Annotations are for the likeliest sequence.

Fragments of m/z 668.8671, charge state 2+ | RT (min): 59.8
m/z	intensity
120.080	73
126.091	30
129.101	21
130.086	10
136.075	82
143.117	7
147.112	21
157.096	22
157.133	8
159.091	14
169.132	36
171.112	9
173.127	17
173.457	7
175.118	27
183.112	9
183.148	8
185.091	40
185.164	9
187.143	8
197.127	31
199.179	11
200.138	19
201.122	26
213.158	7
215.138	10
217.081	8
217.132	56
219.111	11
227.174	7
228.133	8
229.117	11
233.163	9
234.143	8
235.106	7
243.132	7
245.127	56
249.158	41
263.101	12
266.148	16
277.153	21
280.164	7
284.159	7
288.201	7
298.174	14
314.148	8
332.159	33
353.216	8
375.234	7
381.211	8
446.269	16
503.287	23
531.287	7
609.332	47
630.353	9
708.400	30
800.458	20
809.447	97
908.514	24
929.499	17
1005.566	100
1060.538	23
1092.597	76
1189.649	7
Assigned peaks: 175.118 (y1 +R), 288.201 (y2 +I), 375.234 (y3 +S), 446.269 (y4 +A), 609.332 (y5 +Y), 708.400 (y6 +V), 809.447 (y7 +T), 908.514 (y8 +V), 1005.566 (y9 +P), 503.287 (y9 2+), 1092.597 (y10 +S), 1189.649 (y11 +P), 245.127 (b2 +FP), 332.159 (b3 +S), 314.148 (b3-H2O), 217.132 (a2), 157.096 (PS-CO internal), 169.132 (PV-CO internal), 173.127 (VT-CO internal), 183.112 (VT-H2O internal), 185.091 (PS internal), 197.127 (PV internal), 201.122 (VT internal), 235.106 (YA internal), 266.148 (SPV-H2O internal), 280.164 (PVT-H2O internal), 284.159 (SPV internal), 298.174 (PVT internal), 381.211 (PSPV internal), 120.080 (imm. F), 136.075 (imm. Y)
Sequences that fit: {"FPSPVTVYASIR": "99%"}
Chemical formula: C63H97N15O17 | Share of listed intensity explained: 70% | Order not shown by the fragments: none

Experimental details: The sample: organism: mouse gut microbiome with Escherichia coli spike-in; material: feces peptides spiked with E. coli peptides; treatment: 13C-labeled E. coli peptide spike-in; dose: 50 atom% 13C. Protease used: trypsin. Setup: Orbitrap Fusion, HCD.